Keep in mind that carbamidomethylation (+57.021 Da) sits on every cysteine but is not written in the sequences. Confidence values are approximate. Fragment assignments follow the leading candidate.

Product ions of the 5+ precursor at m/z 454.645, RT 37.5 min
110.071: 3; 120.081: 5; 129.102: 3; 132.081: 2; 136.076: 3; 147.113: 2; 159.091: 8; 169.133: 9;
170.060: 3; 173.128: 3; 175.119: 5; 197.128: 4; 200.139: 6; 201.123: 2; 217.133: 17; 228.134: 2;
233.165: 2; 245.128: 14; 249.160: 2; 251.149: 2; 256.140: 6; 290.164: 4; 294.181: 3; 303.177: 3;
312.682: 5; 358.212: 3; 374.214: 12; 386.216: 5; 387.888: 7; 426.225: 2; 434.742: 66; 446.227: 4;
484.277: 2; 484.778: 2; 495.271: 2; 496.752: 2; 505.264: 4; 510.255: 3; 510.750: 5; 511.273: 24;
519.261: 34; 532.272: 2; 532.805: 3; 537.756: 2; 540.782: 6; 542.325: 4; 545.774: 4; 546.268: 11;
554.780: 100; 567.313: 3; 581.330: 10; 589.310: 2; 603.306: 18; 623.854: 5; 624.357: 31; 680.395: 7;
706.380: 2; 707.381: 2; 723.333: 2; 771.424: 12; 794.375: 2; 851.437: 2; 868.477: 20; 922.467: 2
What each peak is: 110.071: imm. H; 120.081: imm. F; 159.091: imm. W; 169.133: internal-PV-CO; 175.119: y1; 197.128: internal-PV; 217.133: internal-PF-CO; 245.128: internal-PF; 251.149: internal-LH; 256.140: y4^2+; 290.164: y7^3+; 294.181: internal-PPV; 303.177: y2; 312.682: y5^2+; 358.212: internal-PFL; 374.214: y3; 386.216: y6^2+; 387.888: y10^3+; 426.225: y7-NH3^2+; 434.742: y7^2+; 446.227: b7-NH3^2+; 484.277: y8^2+; 484.778: y8^2+ 13C; 495.271: internal-PFLH; 510.255: b8-H2O^2+; 510.750: b8-NH3^2+; 511.273: y4; 519.261: b8^2+; 532.805: y9^2+; 545.774: b9-H2O^2+; 546.268: b9-NH3^2+; 554.780: b9^2+; 581.330: y10^2+; 603.306: b10^2+; 624.357: y5; 771.424: y6; 851.437: y15^2+; 868.477: y7
Proposed sequence: WKRPPENEAPPVPFLHAQR, 0.99
Theoretical neutral mass: 2268.1916 Da
Bond coverage: 12 of 18
From protein: GPI-anchor transamidase component PIGT (PIGT, Q969N2)
Location: 338-356
Taxon: Homo sapiens
Observed mass: 2268.189 Da
Stretches of unproven order: W1-P4, P5-E8

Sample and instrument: Source species: Homo sapiens. The sample was digested using trypsin. Note that fragmentation was by HCD.